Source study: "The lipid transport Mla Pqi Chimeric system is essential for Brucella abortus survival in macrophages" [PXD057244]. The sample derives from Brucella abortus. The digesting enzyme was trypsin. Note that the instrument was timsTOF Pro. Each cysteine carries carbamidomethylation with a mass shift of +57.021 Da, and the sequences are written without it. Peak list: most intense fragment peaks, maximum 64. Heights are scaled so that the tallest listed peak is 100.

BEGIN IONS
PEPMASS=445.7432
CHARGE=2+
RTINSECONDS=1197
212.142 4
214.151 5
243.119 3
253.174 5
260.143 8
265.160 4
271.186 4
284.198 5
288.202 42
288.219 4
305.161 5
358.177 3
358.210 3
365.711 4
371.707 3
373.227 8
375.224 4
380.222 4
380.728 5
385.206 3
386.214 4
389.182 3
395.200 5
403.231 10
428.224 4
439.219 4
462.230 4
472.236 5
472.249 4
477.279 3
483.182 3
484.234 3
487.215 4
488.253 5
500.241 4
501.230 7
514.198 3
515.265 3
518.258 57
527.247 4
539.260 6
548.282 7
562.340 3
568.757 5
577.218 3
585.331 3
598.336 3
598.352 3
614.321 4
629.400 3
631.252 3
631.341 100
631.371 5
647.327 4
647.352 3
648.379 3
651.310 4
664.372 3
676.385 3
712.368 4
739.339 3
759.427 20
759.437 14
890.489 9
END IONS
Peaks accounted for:
mz,ion
288.202,y2
403.231,y3
518.258,y4
631.341,y5
759.437,y6
380.222,y6(2+)
260.143,b2
373.227,b3
488.253,b4
501.230,y4-17
371.707,y6-17(2+)
243.119,b2-17
Proposed sequence: MKLN[Deamidated]DLR [high]
Mods: deamidation on N4
Calculated monoisotopic mass: 889.4691 Da
Bond coverage: 5 of 6
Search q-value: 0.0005